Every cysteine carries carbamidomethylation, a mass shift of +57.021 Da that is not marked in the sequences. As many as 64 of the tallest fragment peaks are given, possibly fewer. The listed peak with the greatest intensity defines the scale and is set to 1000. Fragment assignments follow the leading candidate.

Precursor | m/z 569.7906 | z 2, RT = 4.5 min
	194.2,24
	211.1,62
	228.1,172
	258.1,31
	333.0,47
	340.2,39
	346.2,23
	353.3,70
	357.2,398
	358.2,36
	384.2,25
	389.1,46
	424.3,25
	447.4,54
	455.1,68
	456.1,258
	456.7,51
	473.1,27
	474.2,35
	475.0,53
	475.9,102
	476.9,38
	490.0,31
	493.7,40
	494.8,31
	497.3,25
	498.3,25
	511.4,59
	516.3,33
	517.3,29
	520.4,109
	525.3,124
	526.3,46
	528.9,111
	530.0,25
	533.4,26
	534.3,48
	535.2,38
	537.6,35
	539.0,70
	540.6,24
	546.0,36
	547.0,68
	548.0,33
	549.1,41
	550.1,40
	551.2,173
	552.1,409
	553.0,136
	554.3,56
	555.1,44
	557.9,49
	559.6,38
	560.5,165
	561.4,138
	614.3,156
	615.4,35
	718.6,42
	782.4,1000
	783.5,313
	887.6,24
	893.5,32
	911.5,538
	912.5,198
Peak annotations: y6 at 614.3; y8 +PA at 782.4; y9 +E at 911.5; y10++ +Q at 520.4; b2 +VQ at 228.1; b3 +E at 357.2; b5 +PA at 525.3; y9-H2O at 893.5; b2-NH3 at 211.1; b3-NH3 at 340.2; a5 at 497.3; b3 iso1 at 358.2; b5 iso1 at 526.3; y6 iso1 at 615.4; y8 iso1 at 783.5; y9 iso1 at 912.5
Peptide call: VQEPAPPSGEK [0.99]
PTMs: none; Theoretical neutral mass: 1137.5666 Da; Precursor error: +0.0 ppm; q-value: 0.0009; Order taken from the database: P4-A5, P6-K11

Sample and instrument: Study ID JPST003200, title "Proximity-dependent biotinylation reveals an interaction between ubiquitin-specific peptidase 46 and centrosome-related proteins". The sample originates from Mus musculus. The study maps the protein neighbourhood of the deubiquitinase USP46 by proximity-dependent biotinylation (BioID). Neuro2a cells with a knock-in of wild-type or ΔK92 USP46 fused to the BirA(R118G) biotin ligase were treated with biotin. Biotinylated proteins were pulled down with streptavidin and compared with those from intact Neuro2a cells. Sample conditions: strain: Neuro2a; material: cells; treatment: biotin; extract: streptavidin pull-down, SDS-PAGE gel slice, in-gel trypsin digest; method: nanoLC C18, LTQ-Orbitrap Velos Pro, data-dependent CID. Protease: trypsin. Fragment masses are of low resolution, good to about 0.5 m/z.